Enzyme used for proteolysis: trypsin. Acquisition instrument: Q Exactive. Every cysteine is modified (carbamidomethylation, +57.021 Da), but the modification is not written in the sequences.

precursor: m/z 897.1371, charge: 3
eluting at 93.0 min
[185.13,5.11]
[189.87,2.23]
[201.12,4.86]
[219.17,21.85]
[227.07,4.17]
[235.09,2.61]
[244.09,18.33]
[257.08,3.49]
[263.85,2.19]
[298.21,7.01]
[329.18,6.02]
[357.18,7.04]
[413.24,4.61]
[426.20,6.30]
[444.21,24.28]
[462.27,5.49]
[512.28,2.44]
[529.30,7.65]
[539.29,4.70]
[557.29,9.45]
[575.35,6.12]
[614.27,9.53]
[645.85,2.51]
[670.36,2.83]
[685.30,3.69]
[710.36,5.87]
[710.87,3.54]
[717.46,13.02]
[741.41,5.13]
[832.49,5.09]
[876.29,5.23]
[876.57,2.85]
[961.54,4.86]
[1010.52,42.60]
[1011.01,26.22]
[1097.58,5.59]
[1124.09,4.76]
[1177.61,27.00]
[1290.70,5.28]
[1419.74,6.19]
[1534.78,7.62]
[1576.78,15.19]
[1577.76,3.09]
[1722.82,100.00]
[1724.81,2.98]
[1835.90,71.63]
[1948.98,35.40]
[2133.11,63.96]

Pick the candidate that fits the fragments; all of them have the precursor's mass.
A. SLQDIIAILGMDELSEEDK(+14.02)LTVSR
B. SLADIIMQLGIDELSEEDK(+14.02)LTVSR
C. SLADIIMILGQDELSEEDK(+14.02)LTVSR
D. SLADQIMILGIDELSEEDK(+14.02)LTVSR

Option: A; peptide: SLQDIIAILGMDELSEEDK(+14.02)LTVSR. Matched b and y ions stand at 21 for A, 12 for B, 12 for C and 12 for D.

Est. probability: 90%
Explained peaks: 1722.82 y15, 1835.90 y16, 2133.11 y19, 1010.52 y18^2, 1948.98 y17, 1177.61 y10, 444.21 b4, 244.09 int(QD), 717.46 y6, 557.29 b5, 529.30 a5, 1534.78 y13, 298.21 int(IIA), 426.20 b4-H2O, 1419.74 y12, 575.35 y5, 329.18 b3, 710.36 y12^2, 462.27 y4, 1290.70 y11, 741.41 b7, 185.13 int(IA), 832.49 y7, 961.54 y8, 201.12 b2, 539.29 b5-H2O, 413.24 int(DIIA), 645.85 y11^2